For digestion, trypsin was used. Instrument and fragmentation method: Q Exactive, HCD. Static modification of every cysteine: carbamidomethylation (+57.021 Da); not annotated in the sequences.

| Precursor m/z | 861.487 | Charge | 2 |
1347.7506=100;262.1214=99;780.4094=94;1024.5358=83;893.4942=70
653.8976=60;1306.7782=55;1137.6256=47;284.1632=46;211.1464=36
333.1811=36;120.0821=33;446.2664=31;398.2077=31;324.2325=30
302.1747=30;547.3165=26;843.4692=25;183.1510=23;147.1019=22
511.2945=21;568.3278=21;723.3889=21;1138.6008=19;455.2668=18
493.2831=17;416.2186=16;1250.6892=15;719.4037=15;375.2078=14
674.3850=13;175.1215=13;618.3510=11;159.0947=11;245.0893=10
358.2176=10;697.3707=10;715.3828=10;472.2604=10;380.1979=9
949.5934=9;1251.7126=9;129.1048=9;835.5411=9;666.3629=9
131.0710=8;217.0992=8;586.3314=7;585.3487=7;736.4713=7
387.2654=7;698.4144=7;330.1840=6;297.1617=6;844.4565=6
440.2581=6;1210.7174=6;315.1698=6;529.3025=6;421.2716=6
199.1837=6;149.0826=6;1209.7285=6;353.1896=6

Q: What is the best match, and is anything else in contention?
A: FNLPLLMLGGGGYTIR
Match confidence: confident

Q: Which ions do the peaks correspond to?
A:
| m/z | ion |
|---|---|
| 175.1215 | y1 |
| 666.3629 | y6 |
| 723.3889 | y7 |
| 780.4094 | y8 |
| 893.4942 | y9 |
| 1024.5358 | y10 |
| 1137.6256 | y11 |
| 1250.6892 | y12 |
| 1347.7506 | y13 |
| 674.3850 | y13++ |
| 262.1214 | b2 |
| 375.2078 | b3 |
| 472.2604 | b4 |
| 585.3487 | b5 |
| 568.3278 | b5-NH3 |
| 183.1510 | int. LP-CO |
| 211.1464 | int. LP |
| 324.2325 | int. LPL |
| 358.2176 | int. LLM |
| 120.0821 | imm F |

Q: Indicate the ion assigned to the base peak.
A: The signal at m/z 1347.7506 corresponds to y13, namely the last 13 residues (PLLMLGGGGYTIR), charge 1+.

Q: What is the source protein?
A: Histone deacetylase 2 (HDAC2, Q92769), residues 292 to 307.